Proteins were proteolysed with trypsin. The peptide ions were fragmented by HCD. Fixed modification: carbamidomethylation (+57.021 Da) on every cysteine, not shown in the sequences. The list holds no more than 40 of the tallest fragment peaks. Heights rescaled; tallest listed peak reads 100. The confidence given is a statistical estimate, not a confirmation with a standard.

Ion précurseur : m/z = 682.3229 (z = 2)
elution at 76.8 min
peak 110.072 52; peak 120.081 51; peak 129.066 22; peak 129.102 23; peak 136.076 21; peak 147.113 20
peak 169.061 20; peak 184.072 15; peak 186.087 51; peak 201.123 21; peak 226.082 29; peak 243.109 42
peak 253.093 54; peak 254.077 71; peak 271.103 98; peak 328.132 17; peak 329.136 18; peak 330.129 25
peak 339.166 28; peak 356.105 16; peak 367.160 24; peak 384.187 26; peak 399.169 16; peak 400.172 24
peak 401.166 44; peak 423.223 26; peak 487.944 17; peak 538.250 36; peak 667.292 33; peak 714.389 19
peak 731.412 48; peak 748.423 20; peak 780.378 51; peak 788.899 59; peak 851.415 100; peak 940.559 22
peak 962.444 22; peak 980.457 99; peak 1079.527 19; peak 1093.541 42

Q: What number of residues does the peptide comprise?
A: Residues: 11.

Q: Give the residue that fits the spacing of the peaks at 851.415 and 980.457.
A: The gap equals 129.042 and corresponds to glutamate (E), which has a residue mass of 129.043.

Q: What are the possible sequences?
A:
1) [Acetyl]-NNLEALEDFEK [high]

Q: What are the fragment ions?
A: y1+ (147.11) | y3+ (423.22) | y4+ (538.25) | y5+ (667.29) | y6+ (780.38) | y7+ (851.42) | y8+ (980.46) | y9+ (1093.54) | b2+ (271.10) | b3+ (384.19) | y1-H2O+ (129.10) | y8-H2O+ (962.44) | b2-H2O+ (253.09) | b2-NH3+ (254.08) | b3-NH3+ (367.16) | a1+ (129.07) | a2+ (243.11) | immonium F (120.08)

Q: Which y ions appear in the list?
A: y1, y3, y4, y5, y6, y7, y8 and y9.

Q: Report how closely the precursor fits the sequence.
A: The expected m/z is 682.3224, making the error +0.7 ppm.

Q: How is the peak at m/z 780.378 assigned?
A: The peak at m/z 780.378 comes from y6+, that is, the last 6 residues (LEDFEK), charge 1+.